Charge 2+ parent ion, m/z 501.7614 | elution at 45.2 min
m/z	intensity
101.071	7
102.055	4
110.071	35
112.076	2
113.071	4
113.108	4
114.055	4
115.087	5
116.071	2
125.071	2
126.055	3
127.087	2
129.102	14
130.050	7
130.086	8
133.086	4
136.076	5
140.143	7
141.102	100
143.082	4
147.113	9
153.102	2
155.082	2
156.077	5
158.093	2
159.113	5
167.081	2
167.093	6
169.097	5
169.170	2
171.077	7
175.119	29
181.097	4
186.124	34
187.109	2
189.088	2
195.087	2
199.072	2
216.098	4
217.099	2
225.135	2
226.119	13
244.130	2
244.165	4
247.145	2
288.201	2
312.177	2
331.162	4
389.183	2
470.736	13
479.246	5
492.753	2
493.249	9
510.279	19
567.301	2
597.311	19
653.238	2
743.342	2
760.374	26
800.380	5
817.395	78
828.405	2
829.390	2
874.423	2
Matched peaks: 175.119 = y1 | 312.177 = y2 | 510.279 = y4 | 597.311 = y5 | 760.374 = y6 | 817.395 = y7 | 186.124 = b1 | 828.405 = b7 | 158.093 = y1-NH3 | 743.342 = y6-NH3 | 225.135 = b2-H2O | 226.119 = b2-NH3 | 389.183 = b3-NH3 | 492.753 = p-H2O++ | 110.071 = H immonium | 136.076 = Y immonium
Peptide call: [+57.0215]-KGYSPTHR
Chance of being right: 70%
Lower-ranked matches: K[+57.0215]GYSPTHR (5%)
Precursor neutral mass: 1001.508 Da

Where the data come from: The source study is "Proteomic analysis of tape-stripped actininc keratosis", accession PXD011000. Derived from Homo sapiens. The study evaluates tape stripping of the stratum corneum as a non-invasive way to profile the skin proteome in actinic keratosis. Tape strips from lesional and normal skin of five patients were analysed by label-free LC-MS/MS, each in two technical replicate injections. Conditions of this sample: material: skin stratum corneum (tape strip); clinical group: normal skin. The digestion used trypsin. MS2 spectra: HCD, acquired on Q Exactive.